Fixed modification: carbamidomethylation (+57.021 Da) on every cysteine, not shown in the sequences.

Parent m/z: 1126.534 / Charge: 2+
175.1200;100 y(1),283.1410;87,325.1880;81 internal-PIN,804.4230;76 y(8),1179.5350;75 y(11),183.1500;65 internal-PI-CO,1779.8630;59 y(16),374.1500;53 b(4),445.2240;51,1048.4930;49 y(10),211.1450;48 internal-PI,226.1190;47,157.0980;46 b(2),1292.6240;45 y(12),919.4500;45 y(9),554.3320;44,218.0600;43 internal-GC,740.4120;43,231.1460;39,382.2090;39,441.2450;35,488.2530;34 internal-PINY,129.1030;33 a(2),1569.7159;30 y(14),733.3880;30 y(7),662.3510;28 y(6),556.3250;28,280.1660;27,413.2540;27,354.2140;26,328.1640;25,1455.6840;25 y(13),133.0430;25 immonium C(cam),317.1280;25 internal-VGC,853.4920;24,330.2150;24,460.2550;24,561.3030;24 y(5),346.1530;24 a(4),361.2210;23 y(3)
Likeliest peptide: GVGCVPINYLMEDAATAEVSR, confident, 99%
Chemical formula: C95H154N26O33S2 | Intensity explained: 65% | Protein: Malate synthase, glyoxysomal (acu-9, P28345) | Taxon: Neurospora crassa

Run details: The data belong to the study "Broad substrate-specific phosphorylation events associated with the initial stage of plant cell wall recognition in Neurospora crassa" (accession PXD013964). Taxonomy: Neurospora crassa. Sample conditions: strain: FGSC 2489; genotype: wild type; medium: Vogel's salts, pre-grown on 2% sucrose; treatment: cellobiose; dose: 0.5%; time: 2 minute. Enzymatic digestion was performed using trypsin. Acquisition was done on Q Exactive.